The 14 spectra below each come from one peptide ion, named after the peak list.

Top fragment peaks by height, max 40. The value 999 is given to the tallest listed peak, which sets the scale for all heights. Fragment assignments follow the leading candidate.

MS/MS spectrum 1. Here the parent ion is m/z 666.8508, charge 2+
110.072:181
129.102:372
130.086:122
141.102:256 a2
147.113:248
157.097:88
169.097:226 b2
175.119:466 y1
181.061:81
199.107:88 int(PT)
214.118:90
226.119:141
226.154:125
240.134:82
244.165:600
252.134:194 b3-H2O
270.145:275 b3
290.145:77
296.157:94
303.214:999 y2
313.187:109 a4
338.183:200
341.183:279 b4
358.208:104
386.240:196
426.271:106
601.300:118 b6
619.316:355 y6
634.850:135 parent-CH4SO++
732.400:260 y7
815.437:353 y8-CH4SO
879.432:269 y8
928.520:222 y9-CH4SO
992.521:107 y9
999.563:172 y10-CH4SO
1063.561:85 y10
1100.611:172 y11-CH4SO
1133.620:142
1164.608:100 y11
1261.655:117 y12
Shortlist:
- APTALM[+15.9949]LGSGDKR: 0.99
Calculated mass: 1331.6867 Da
Residues the ladder does not order: G8-D11

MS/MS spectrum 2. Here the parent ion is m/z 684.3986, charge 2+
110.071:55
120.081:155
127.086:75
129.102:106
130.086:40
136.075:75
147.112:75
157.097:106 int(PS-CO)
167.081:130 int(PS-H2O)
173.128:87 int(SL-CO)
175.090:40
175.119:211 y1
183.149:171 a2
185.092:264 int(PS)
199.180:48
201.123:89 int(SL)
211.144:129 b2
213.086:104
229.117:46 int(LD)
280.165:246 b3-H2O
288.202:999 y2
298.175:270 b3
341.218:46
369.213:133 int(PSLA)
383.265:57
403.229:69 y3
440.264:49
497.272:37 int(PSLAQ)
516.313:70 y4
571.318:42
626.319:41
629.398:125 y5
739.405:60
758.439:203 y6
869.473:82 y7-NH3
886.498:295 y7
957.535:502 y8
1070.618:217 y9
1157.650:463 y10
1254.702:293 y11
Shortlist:
- IPSLAQEILDLR: 0.99
Calculated mass: 1366.7820 Da
Residues the ladder does not order: none

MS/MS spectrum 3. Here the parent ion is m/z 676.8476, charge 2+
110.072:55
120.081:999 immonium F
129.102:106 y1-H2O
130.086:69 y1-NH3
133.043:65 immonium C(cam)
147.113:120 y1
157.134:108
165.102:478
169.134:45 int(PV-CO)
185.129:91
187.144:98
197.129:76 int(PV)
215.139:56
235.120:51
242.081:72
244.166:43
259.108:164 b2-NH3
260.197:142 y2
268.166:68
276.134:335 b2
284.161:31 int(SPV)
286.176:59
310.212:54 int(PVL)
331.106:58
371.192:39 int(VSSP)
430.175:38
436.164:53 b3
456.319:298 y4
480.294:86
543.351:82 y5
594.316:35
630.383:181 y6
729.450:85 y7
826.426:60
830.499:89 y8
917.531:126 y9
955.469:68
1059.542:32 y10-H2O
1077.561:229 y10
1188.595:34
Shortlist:
- FQC[+57.0215]STVSSPVLK: 0.99
Calculated mass: 1351.6806 Da
Residues the ladder does not order: F1-Q2, P9-V10

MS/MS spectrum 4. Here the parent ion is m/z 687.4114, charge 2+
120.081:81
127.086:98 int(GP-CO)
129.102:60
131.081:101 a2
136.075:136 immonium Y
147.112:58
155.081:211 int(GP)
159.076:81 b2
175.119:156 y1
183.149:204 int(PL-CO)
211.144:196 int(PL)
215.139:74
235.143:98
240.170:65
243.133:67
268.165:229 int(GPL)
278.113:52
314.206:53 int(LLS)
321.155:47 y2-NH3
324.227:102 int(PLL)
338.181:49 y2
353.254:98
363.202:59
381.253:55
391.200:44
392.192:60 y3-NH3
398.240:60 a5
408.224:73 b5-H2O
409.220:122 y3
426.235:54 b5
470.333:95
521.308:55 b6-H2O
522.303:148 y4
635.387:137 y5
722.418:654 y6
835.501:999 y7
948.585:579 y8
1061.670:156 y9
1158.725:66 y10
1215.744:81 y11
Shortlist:
- SAGPLLLSLLAYR: 0.99
Calculated mass: 1372.8078 Da
Residues the ladder does not order: S1-A2

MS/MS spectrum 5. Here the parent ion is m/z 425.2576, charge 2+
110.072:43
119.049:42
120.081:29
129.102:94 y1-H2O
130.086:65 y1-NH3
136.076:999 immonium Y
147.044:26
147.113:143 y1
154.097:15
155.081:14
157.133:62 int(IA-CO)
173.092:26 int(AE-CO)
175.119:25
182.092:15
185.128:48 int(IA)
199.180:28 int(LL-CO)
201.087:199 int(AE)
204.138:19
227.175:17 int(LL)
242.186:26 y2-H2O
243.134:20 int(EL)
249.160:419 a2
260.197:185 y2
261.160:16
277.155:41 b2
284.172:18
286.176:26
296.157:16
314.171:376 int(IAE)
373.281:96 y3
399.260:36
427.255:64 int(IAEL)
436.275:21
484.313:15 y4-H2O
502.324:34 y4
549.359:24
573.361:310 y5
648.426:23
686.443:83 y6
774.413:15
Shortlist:
- YIAELLK: 0.99
Calculated mass: 848.5008 Da
Organism: Spodoptera frugiperda
Residues the ladder does not order: none

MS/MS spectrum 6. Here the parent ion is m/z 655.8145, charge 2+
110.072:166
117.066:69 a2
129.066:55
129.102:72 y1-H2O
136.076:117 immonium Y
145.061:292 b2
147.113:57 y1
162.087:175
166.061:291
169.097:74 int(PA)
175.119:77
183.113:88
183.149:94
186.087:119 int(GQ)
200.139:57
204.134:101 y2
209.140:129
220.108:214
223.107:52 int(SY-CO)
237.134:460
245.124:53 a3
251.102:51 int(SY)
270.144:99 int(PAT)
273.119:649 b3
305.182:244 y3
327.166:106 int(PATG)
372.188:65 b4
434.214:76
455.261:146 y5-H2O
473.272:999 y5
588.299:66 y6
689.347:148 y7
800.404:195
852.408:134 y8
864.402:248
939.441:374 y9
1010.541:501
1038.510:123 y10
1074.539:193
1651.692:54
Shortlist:
- SGQVSYTDPATGK: 0.99
Calculated mass: 1309.6150 Da
Organism: Spodoptera frugiperda
Residues the ladder does not order: S1-G2, P9-A10

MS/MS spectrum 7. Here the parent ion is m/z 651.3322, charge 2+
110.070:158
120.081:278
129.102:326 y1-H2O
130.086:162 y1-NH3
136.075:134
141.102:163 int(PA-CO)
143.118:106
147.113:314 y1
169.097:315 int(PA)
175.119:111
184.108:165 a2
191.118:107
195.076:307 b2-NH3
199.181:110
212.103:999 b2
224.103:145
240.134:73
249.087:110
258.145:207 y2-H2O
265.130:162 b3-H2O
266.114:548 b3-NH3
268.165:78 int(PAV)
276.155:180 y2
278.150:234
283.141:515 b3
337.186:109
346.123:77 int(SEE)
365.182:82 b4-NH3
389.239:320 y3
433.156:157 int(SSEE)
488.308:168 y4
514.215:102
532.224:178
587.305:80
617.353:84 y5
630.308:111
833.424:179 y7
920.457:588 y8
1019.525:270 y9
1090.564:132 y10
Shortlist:
- NPAVSSEEVLEK: 0.99
Calculated mass: 1300.6511 Da
Residues the ladder does not order: N1-P2, S6-E7

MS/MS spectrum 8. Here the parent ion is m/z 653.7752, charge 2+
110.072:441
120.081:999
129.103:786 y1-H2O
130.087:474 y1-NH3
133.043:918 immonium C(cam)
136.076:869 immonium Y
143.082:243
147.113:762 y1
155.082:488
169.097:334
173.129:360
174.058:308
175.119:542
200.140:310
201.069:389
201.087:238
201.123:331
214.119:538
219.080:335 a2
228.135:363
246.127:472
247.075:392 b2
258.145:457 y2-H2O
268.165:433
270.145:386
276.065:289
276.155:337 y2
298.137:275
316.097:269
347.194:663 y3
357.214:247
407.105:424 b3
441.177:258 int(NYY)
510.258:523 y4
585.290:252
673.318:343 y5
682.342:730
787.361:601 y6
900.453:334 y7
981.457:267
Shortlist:
- MDC[+57.0215]LNYYAEK: 0.99
Calculated mass: 1305.5370 Da
Residues the ladder does not order: M1-D2

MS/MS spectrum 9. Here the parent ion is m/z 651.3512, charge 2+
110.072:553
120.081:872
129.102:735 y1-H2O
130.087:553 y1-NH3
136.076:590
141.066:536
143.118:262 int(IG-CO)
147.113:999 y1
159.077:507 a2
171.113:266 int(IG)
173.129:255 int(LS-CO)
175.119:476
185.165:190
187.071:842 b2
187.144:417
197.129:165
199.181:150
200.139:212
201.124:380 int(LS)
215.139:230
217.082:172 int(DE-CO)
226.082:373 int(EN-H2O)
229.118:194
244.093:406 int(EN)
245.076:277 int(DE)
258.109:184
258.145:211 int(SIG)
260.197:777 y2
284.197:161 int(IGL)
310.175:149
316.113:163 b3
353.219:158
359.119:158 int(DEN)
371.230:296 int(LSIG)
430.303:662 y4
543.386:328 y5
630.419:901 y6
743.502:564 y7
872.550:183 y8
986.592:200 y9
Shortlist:
- ADENELSIGLIK: 0.99
Calculated mass: 1300.6874 Da
Residues the ladder does not order: A1-D2, G9-L10

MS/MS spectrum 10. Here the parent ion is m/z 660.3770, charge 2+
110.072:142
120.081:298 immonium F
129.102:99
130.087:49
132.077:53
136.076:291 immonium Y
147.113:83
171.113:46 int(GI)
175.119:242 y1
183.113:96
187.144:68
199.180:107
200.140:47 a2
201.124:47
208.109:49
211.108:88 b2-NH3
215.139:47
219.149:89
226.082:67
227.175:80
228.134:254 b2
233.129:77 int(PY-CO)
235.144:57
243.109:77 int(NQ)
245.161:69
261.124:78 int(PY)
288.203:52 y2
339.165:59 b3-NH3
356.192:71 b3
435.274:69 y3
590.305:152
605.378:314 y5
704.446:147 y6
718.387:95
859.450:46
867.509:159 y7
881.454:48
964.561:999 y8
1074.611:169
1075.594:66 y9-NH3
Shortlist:
- LNQPYVGIFLR: 0.99
Calculated mass: 1318.7398 Da
Residues the ladder does not order: L1-N2, G7-I8

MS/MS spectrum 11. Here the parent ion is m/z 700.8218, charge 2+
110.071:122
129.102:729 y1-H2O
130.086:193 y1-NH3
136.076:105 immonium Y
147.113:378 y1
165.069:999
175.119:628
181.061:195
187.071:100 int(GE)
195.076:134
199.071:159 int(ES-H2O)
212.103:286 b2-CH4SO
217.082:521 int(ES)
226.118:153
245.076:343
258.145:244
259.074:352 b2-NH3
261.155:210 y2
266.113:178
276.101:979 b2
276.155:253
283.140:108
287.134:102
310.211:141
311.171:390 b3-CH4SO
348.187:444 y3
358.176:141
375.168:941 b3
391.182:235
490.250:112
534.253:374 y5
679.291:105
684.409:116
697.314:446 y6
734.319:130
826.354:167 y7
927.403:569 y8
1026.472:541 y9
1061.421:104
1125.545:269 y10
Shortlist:
- M[+15.9949]QVVTEYGESNK: 0.99
Calculated mass: 1399.6289 Da
Residues the ladder does not order: M1-Q2, G8-E9

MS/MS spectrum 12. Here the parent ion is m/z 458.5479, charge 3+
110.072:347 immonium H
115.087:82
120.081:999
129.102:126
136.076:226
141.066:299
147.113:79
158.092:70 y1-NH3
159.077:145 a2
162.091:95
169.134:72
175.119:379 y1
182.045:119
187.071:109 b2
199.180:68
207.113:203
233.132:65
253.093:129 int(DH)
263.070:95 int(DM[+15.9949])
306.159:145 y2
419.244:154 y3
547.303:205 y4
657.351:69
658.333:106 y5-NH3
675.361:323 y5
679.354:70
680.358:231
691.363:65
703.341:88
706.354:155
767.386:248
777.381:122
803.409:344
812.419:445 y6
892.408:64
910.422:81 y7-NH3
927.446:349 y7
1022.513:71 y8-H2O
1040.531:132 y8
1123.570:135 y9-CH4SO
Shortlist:
- ADM[+15.9949]IDHQQLMR: 0.99
Calculated mass: 1372.6228 Da
Residues the ladder does not order: A1-D2

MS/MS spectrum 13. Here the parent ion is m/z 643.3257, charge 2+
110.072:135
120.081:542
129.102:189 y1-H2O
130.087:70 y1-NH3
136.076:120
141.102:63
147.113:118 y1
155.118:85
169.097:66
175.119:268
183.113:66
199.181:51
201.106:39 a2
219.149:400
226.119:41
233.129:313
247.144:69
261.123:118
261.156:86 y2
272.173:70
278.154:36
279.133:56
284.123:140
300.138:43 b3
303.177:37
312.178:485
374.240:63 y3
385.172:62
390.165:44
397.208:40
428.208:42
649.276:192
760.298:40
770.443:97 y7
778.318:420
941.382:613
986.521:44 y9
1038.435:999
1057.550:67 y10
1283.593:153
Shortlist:
- MPADTPDAILNK: 0.90
Calculated mass: 1284.6384 Da
Residues the ladder does not order: M1-P2, D4-T5, P6-I9

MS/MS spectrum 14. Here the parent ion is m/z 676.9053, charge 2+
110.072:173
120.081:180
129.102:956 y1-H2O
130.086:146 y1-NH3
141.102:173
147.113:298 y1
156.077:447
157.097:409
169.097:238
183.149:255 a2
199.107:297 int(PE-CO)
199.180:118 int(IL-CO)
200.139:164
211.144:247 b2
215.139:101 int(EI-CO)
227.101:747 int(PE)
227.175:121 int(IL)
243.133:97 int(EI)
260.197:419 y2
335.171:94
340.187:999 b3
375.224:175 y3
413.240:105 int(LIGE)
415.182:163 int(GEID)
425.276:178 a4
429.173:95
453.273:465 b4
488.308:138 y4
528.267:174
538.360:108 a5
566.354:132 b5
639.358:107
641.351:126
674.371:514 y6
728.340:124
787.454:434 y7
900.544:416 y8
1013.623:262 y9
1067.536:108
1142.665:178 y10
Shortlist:
- LPEILIGEIDLK: 0.99
Calculated mass: 1351.7963 Da
Residues the ladder does not order: L1-P2, G7-E8

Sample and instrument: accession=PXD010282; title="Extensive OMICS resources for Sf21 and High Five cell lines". Species listed for the study: Spodoptera frugiperda and Trichoplusia ni. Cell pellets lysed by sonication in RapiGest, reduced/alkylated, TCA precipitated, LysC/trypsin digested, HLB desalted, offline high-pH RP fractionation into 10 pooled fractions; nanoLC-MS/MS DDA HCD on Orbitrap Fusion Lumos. Proteins were subjected to digestion with trypsin. Multiply charged fragments may be listed at their singly charged m/z, since the data were charge-deconvoluted.